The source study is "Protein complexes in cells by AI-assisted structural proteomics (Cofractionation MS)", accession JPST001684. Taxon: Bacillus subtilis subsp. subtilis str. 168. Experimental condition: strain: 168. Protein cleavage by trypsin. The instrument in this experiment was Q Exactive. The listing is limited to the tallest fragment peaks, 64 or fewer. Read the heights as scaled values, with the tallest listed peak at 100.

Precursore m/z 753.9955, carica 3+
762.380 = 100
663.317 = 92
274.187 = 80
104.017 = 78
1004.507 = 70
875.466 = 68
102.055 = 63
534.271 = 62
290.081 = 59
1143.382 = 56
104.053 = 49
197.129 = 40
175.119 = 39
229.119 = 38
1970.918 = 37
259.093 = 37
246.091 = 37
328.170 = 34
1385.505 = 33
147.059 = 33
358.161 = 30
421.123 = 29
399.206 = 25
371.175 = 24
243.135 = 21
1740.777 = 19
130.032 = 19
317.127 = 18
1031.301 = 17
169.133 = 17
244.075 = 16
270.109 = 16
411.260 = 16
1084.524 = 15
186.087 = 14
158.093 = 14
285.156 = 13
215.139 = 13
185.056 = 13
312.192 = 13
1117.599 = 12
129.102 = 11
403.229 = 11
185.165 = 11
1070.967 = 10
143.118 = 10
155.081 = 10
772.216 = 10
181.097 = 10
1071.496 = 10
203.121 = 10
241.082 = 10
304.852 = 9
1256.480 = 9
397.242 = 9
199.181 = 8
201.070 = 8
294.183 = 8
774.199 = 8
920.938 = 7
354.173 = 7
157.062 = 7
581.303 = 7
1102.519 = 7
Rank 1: C[Propionamide]DMVDDEELLELVEMEVR + a sodium ion in place of a proton (+21.982 Da) (site open)
Reliability: weak, 40%
Not ruled out: something unlisted, weak, 60%
Neutral mass: 2258.965 Da
Labelled peaks:
- y1, 175.12
- y2, 274.19
- y3, 403.23
- y4, 534.27
- y5, 663.32
- y6, 762.38
- y7, 875.47
- y8, 1004.51
- y9, 1117.60
- y14, 1740.78
- y16, 1970.92
- b2, 290.08
- b3, 421.12
- b6, 772.22
- b9, 1143.38
- b10, 1256.48
- b11, 1385.51
- y1-NH3, 158.09
- a1, 147.06
- int(EL-CO), 215.14
- int(VE), 229.12
- int(EE-H2O), 241.08
- int(EL), 243.14
- int(EE), 259.09
- E immonium, 102.06
- M immonium, 104.05